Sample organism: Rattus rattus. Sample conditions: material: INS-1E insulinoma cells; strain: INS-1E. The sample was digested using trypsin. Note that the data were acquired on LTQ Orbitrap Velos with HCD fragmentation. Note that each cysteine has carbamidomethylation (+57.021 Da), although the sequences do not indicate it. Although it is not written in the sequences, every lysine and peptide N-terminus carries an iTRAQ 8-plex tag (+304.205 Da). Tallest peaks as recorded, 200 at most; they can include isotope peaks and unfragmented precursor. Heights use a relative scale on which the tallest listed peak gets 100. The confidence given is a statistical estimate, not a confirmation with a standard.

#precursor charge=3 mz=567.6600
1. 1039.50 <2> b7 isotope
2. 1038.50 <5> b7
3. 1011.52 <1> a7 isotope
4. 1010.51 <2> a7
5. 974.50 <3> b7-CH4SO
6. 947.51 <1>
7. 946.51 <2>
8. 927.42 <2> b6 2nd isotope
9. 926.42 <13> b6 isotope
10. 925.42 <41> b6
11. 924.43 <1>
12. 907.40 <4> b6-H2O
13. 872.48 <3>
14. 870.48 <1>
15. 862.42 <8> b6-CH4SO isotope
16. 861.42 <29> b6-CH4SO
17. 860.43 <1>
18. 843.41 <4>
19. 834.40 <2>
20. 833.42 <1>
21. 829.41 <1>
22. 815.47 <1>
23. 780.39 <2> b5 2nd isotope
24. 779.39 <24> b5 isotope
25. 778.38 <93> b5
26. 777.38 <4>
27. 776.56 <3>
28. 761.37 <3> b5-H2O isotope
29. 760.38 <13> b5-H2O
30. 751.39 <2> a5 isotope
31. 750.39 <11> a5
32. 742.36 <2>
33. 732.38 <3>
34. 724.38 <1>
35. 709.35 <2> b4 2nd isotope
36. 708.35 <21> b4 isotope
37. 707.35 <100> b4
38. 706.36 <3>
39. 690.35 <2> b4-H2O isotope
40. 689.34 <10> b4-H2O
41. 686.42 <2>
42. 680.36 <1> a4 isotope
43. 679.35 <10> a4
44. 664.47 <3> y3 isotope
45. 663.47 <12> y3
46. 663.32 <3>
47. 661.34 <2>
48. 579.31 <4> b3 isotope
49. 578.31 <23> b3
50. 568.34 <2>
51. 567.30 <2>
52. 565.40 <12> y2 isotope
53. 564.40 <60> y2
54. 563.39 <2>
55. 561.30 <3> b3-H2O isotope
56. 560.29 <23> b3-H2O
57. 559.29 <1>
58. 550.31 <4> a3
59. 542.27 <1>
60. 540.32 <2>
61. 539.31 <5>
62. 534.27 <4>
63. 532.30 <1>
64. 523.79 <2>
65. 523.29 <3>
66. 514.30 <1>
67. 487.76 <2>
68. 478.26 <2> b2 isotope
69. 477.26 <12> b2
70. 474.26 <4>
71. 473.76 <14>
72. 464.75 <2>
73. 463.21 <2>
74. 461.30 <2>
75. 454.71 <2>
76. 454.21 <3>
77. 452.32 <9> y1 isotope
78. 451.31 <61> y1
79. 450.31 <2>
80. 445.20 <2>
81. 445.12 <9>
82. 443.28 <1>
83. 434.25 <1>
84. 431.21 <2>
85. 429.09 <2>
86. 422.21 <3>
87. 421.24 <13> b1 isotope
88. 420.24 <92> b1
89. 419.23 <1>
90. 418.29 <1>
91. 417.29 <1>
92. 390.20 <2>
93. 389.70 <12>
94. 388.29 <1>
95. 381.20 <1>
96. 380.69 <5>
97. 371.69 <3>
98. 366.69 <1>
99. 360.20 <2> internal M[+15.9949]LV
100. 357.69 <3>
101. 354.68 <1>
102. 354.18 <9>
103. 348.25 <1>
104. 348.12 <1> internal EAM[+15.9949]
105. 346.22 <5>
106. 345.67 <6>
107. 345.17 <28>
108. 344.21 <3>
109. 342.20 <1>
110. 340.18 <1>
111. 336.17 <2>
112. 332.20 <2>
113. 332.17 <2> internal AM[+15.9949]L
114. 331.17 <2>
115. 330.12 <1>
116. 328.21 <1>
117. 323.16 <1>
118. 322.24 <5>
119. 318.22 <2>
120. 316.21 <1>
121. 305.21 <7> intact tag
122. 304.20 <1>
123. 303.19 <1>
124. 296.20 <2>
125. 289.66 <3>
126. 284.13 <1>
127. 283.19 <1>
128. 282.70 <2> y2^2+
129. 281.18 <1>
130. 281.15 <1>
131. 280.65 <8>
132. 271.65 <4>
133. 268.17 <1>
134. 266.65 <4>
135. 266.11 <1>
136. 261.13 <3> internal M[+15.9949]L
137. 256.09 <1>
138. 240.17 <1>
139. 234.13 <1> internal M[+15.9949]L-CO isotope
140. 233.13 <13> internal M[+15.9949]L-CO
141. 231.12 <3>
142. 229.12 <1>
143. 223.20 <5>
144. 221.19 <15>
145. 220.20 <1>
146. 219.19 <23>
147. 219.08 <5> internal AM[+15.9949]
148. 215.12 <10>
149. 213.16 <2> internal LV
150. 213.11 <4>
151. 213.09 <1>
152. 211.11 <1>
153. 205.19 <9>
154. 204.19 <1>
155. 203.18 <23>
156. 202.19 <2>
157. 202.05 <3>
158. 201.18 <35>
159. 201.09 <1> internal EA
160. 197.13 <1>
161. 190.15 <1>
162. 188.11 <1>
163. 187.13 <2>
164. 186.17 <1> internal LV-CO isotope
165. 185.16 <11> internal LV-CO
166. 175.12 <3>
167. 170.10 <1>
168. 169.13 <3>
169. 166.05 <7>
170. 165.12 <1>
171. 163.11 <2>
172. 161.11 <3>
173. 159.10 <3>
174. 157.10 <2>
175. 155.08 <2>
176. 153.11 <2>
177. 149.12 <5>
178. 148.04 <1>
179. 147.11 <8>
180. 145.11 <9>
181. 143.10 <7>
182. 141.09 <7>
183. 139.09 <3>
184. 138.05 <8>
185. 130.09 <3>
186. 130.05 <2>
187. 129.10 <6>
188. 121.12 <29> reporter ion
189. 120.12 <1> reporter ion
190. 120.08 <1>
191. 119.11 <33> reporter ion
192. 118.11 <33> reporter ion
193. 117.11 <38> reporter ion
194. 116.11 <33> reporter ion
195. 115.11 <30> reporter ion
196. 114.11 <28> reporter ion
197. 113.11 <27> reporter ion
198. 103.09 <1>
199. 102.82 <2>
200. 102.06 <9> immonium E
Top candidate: DGTEAM[+15.9949]LVLK [very high, 99%]
Modified residues: oxidation on M6 | Chemical formula: C60[13C]14H129N17[15N]2O23S | Calculated mass: 1699.9640 Da | Precursor error: -3.4 ppm | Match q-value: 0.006